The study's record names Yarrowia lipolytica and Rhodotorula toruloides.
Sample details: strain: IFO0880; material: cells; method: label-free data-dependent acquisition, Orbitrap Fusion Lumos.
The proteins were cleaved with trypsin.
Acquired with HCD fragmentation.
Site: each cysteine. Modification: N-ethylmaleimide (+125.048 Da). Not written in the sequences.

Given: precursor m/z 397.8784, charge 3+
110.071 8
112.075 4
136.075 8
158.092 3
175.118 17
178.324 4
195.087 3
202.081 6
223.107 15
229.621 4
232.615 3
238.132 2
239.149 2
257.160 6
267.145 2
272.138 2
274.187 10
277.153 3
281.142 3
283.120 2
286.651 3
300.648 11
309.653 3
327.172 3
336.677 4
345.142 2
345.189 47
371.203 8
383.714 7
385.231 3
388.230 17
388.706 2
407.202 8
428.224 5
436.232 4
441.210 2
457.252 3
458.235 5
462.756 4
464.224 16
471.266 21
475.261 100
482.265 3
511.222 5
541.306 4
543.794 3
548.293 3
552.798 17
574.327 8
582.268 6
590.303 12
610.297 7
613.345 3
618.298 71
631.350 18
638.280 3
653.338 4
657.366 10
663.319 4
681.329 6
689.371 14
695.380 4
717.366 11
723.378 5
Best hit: SYRGPGVSNVR (confidence 99%)
Mods: none | Formula: C50H82N18O16 | Theoretical neutral mass: 1190.6156 Da | Matched intensity: 72% | Bond coverage: 10 of 10 | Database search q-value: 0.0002 | Precursor neutral mass: 1190.613 Da | Order taken from the database: none
Fragment assignments:
475.261,y4
618.298,b6
471.266,y9(2+)
631.350,y6
388.230,y3
552.798,y10(2+)
175.118,y1
464.224,b4
223.107,a2
689.371,a7
590.303,a6
300.648,b6-H2O(2+)
717.366,b7
274.187,y2
574.327,y5
136.075,immonium Y
407.202,b3
371.203,y3-NH3
257.160,y2-NH3
202.081,internal SN
458.235,y4-NH3
229.621,y4-NH3(2+)
436.232,a4
462.756,y9-NH3(2+)
543.794,y10-H2O(2+)
158.092,y1-NH3
232.615,b4(2+)
457.252,y4-H2O
281.142,b5(2+)
613.345,y6-H2O
309.653,b6(2+)
238.132,y4(2+)
272.138,b5-H2O(2+)